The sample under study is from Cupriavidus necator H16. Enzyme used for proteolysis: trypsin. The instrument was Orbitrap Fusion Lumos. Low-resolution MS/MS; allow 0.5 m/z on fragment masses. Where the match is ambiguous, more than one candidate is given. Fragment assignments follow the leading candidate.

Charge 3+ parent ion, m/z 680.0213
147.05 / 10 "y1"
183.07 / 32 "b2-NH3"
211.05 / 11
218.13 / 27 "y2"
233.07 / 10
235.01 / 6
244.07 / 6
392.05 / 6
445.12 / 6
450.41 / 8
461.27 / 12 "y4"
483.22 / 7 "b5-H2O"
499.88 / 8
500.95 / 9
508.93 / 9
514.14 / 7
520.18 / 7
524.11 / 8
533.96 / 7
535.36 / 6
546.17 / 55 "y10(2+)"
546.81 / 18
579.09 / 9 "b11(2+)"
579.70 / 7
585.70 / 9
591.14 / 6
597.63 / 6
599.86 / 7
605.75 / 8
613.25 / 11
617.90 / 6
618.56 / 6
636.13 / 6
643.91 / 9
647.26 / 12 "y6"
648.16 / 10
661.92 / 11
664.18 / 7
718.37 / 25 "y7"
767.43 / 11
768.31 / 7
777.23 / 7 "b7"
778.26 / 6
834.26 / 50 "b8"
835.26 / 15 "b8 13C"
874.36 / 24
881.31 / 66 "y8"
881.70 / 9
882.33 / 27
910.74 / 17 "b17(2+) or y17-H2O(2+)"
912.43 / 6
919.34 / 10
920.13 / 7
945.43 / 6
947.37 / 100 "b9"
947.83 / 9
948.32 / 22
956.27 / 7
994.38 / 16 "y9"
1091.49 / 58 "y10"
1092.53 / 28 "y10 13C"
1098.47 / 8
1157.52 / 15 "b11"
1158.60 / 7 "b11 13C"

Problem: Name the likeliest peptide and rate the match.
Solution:
  KAGEDFEGIPIYASVKDAK (99%)

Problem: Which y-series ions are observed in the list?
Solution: y1, y2, y4, y6, y7, y8, y9 and y10.

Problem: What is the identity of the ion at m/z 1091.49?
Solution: The ion y10 accounts for m/z 1091.49: the last 10 residues (PIYASVKDAK), charge 1+.

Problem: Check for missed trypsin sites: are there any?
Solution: Cleavage was missed after K1 and K16, for a total of 2.

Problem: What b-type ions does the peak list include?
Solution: b7, b8, b9 and b11.